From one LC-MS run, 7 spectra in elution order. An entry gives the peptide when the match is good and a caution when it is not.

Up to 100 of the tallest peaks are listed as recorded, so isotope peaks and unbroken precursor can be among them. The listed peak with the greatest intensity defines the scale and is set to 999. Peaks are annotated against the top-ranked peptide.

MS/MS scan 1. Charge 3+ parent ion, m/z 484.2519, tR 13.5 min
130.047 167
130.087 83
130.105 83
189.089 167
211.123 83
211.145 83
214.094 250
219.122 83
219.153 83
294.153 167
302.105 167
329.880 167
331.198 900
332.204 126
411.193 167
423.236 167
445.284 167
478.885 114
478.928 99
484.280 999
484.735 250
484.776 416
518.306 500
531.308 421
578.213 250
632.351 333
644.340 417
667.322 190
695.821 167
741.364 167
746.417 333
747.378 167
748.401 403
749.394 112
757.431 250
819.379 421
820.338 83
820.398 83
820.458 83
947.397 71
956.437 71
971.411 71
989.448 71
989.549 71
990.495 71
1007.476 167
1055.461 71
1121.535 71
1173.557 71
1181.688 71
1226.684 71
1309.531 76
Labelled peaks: y3 +PSK 331.198 | y5 +SL 531.308 | y6 +T 632.351 | y7 +D 747.378 | b4 518.306 | b7 +EGD 819.379 | b9 +TS 1007.476 | y1-NH3 130.087 | b9-H2O 989.448 | y3 iso1 332.204
Match: KIFEEGDTSLPSK (prob. 0.99)
Modified residues: none | Chemical formula: C64H103N15O23 | Monoisotopic mass: 1449.7351 Da | Cleavages seen: 6 of 12 | Observed mass: 1449.734 Da

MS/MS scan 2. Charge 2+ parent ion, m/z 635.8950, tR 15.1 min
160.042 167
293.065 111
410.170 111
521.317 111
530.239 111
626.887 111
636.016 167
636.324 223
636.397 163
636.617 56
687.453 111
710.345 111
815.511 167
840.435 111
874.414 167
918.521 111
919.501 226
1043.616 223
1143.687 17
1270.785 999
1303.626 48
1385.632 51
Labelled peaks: y6 687.453 | y8 +GA 815.511 | y10 +LD 1043.616 | parent-H2O²⁺ 626.887 | parent 1270.785
Match: KVLDGALASLKR (prob. 0.90)
Modified residues: none | Chemical formula: C56H103N17O16 | Monoisotopic mass: 1269.7769 Da | Cleavages seen: 3 of 11 | Observed mass: 1269.775 Da

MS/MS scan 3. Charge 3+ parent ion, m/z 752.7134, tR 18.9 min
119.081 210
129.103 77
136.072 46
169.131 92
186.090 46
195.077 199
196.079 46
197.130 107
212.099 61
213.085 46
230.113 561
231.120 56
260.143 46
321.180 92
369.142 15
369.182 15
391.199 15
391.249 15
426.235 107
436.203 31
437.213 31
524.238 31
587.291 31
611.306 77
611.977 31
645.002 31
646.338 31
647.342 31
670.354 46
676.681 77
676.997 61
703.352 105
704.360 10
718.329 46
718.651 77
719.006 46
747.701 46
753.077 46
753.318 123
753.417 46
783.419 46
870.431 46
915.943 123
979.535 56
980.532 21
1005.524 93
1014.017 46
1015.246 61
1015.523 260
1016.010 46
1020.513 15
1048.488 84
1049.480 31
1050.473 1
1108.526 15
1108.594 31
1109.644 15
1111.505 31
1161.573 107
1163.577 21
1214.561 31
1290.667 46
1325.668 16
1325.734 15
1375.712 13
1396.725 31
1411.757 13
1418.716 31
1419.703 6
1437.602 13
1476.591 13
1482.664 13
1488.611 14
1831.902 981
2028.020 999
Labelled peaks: y3 +SSK 321.180 | y4 +D 436.203 | y6 +PI 646.338 | y7 +G 703.352 | y10 +ESE 1048.488 | y11 +I 1161.573 | y13 +EK 1418.716 | y17²⁺ 915.943 | y19²⁺ +PV 1014.017 | b2 +TQ 230.113 | b4 +PV 426.235 | y1-H2O 129.103 | b2-H2O 212.099 | b2-NH3 213.085 | b2 iso1 231.120 | y7 iso1 704.360
Match: TQPVPSLDEKIESEGPIDSSK (prob. 0.90)
Modified residues: none | Chemical formula: C96H158N24O38 | Monoisotopic mass: 2255.1169 Da | Cleavages seen: 9 of 20 | Observed mass: 2255.118 Da

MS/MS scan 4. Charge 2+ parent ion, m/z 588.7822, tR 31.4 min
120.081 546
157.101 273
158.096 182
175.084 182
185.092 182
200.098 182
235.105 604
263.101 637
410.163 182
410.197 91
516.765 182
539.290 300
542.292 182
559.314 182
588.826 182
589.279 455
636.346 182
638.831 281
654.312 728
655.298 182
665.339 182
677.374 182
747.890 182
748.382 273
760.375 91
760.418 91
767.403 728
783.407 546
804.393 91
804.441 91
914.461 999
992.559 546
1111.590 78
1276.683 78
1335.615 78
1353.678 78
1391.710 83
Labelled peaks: y5 539.290 | y6 +D 654.312 | y7 +L 767.403 | y8 +F 914.461 | b2 +DF 263.101 | b3 +F 410.163 | a2 235.105 | imm F 120.081
Match: DFFLDGFTSK (prob. 0.90)
Modified residues: none | Chemical formula: C56H77N11O17 | Monoisotopic mass: 1175.5499 Da | Cleavages seen: 4 of 9 | Observed mass: 1175.550 Da

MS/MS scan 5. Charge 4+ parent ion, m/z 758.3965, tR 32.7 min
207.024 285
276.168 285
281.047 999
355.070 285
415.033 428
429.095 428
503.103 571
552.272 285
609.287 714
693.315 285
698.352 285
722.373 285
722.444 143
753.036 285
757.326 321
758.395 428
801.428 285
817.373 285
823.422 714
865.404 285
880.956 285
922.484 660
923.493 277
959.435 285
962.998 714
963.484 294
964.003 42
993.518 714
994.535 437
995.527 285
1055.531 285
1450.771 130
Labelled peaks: y4 552.272 | y5 +G 609.287 | y6 +L 722.373 | y7 +T 823.422 | y8 +V 922.484 | y9 +A 993.518 | y14 1450.771 | b10 1055.531 | b19²⁺ 962.998 | parent⁴⁺ 758.395 | y8 iso1 923.493
Match: RVGDVKEGDVIPEVSTAGDIAVTLGEFEK (prob. 0.90)
Modified residues: none | Chemical formula: C132H216N34O47 | Monoisotopic mass: 3029.5557 Da | Cleavages seen: 9 of 28 | Observed mass: 3029.557 Da

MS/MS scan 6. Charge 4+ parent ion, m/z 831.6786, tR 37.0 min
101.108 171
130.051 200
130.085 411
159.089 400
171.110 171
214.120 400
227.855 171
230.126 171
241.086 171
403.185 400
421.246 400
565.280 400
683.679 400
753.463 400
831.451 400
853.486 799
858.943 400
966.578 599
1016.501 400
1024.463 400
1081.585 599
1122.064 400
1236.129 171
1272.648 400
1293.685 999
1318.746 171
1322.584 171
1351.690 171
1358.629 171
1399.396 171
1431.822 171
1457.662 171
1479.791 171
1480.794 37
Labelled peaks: y15²⁺ 858.943 | y19²⁺ 1122.064 | y21²⁺ +ID 1236.129 | b8 853.486 | b9 +I 966.578 | b10 +D 1081.585 | b12 +PD 1293.685 | b13 +W 1479.791 | y1-NH3 130.085 | imm K 101.108 | imm W 159.089 | b13 iso1 1480.794
Match: YVGIHALVIDPDWQGNNLGTLLMHDYIQK (prob. 0.60); else other (prob. 0.40)
Observed mass: 3322.685 Da

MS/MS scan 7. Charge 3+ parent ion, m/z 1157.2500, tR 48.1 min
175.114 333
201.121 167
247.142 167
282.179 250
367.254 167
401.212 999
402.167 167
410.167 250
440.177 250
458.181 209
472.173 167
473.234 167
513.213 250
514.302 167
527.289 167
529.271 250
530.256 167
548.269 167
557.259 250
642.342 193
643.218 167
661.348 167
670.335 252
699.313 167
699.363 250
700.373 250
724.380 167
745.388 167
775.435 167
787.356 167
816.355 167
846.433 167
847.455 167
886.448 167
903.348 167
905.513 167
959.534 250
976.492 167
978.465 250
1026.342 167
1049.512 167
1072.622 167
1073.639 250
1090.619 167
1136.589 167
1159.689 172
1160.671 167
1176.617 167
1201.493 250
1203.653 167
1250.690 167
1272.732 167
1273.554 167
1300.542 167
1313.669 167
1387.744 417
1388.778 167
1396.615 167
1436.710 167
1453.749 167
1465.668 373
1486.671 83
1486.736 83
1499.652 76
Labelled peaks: y3 +PER 401.212 | y4 +I 514.302 | y6 +NA 699.363 | y7 +F 846.433 | y8 +L 959.534 | y9 +L 1072.622 | y11 +LS 1272.732 | y12 +D 1387.744 | b5 458.181 | b6 +V 557.259 | b7 +I 670.335 | b5-H2O 440.177 | b13-NH3 1300.542 | a7 642.342 | AIP internal 282.179
Match: DAGVDVIPSNDFSFYDQVLDLSLLFNAIPER (prob. 0.90)
Modified residues: none | Chemical formula: C158H237N37O51 | Monoisotopic mass: 3468.7089 Da | Cleavages seen: 11 of 30 | Observed mass: 3468.728 Da

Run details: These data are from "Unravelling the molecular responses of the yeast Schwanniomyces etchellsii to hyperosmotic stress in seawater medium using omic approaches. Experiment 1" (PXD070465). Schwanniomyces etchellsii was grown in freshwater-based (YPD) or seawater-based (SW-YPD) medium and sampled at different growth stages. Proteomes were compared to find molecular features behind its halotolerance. Sample conditions: organism: Schwanniomyces etchellsii; strain: CECT 11406; material: yeast cells. Protein digestion was performed with trypsin. Spectra were acquired on TripleTOF 6600+.